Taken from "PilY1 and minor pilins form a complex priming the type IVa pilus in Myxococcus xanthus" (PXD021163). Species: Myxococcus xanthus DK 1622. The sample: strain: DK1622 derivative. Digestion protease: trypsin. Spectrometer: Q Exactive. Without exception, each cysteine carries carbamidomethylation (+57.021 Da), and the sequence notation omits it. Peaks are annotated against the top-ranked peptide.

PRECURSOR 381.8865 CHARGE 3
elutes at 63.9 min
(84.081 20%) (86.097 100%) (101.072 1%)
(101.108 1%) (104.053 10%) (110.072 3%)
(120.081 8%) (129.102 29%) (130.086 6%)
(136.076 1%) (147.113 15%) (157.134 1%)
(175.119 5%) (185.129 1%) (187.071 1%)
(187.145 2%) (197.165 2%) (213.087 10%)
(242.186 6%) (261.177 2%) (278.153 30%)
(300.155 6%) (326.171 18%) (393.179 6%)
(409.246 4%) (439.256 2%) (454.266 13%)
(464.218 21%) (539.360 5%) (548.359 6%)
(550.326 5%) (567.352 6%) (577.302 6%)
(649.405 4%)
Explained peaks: 84.081 -> immonium K-NH3 | 86.097 -> immonium L/I | 101.108 -> a1 | 104.053 -> immonium M | 129.102 -> y1-H2O | 130.086 -> y1-NH3 | 147.113 -> y1 | 157.134 -> int. LA-CO | 185.129 -> int. LA | 187.071 -> int. AD | 213.087 -> int. PD | 242.186 -> b2 | 278.153 -> y2 | 300.155 -> int. LAD | 326.171 -> int. LPD | 393.179 -> y3 | 439.256 -> int. LPDI | 454.266 -> b4 | 464.218 -> y4 | 550.326 -> b5-NH3 | 567.352 -> b5 | 577.302 -> y5
Top candidate: KLPDILADMK
Probability correct: 99%
Monoisotopic mass: 1142.6369 Da; Precursor mass error: +0.6 ppm; Cleavages seen: 7 of 9; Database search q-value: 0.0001; From protein: Glycerol-3-phosphate dehydrogenase [NAD(P)+] (gpsA, Q1DCL2); Precursor neutral mass: 1142.638 Da